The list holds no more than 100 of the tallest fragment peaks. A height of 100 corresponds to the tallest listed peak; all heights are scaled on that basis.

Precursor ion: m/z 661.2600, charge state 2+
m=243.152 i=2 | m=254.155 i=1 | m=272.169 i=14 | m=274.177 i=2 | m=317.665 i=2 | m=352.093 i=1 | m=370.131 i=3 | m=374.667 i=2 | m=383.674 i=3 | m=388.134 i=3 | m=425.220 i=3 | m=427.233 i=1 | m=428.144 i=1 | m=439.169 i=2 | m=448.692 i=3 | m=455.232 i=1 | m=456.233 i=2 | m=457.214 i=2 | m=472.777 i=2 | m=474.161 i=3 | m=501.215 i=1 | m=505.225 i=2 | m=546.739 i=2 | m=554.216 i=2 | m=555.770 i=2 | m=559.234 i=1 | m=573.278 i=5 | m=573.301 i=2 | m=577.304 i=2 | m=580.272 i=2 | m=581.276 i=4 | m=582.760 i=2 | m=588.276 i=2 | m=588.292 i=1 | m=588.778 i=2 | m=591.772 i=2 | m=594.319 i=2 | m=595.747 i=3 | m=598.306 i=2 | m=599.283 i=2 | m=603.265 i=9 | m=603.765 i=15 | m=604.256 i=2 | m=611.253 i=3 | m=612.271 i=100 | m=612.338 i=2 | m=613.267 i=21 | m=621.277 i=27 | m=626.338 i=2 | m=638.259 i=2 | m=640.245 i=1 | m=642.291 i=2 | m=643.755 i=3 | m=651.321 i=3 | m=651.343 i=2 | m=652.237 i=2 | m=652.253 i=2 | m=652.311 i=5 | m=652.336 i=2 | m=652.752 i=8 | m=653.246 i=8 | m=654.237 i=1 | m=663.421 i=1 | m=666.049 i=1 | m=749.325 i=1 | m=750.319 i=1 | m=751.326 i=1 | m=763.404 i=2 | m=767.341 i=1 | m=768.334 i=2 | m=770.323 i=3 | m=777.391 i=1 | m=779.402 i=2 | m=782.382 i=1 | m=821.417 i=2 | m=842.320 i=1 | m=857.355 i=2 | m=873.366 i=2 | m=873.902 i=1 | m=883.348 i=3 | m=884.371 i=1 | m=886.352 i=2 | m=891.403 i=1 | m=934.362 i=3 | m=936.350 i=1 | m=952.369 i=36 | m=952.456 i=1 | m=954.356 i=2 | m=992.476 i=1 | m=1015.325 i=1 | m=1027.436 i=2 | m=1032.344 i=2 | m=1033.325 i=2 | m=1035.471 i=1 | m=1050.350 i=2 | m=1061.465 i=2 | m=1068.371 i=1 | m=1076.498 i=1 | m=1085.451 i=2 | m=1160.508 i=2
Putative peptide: [Gln->pyro-Glu]-QGEEEGRNS[Phospho]PR 0.90
Formula: C48H77N18O24P
Matched intensity: 44%
Bonds covered: 3 of 10
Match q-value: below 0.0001
Taxon: Homo sapiens
Observed mass: 1320.505 Da
Order not fixed by the main ion series: Q1-E5, G6-N8, P10-R11
Interpreted peaks: 272.169 (y2) | 374.667 (y6-H2O++) | 383.674 (y6++) | 388.134 (int(EEE)) | 439.169 (y3) | 455.232 (y4-H3PO4) | 457.214 (int(EGRN)) | 612.271 (precursor-H3PO4++) | 652.253 (precursor-H2O++) | 652.752 (precursor-NH3++) | 883.348 (b8) | 952.369 (b9-H3PO4) | 1032.344 (b9-H2O) | 1033.325 (b9-NH3) | 1050.350 (b9)

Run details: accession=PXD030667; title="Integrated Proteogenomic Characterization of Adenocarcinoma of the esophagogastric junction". The biological source of the sample is Homo sapiens. The proteins underwent trypsin digestion. The peptides were measured on autoflex.